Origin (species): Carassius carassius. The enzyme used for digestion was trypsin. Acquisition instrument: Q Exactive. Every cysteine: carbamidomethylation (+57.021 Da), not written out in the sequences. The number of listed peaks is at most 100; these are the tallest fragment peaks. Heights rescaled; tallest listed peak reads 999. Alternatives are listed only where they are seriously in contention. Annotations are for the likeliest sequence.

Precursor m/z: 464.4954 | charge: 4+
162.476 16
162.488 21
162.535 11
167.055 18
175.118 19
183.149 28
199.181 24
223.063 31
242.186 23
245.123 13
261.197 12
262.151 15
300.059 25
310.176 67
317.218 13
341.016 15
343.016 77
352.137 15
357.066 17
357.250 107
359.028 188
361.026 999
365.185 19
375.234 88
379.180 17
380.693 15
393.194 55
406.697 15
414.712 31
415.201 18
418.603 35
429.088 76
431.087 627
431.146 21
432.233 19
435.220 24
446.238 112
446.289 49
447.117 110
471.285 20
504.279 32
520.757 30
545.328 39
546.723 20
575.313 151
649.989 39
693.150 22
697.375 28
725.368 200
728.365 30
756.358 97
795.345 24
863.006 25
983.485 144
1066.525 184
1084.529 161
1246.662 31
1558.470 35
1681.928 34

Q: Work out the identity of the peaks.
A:
175.12 y1
262.15 y2
375.23 y3
504.28 y4
575.31 y5
756.36 b5
435.22 b6^2
983.49 b7
1084.53 b8
245.12 y2-NH3
1066.53 b8-H2O
728.37 a5

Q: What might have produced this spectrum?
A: WRFEHLNTPVAEISR
Confidence in the match: high
Close rivals: none

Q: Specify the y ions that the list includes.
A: y1, y2, y3, y4 and y5.

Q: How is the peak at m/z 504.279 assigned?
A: The ion at m/z 504.279 is y4, corresponding to the last 4 residues (EISR), charge 1+.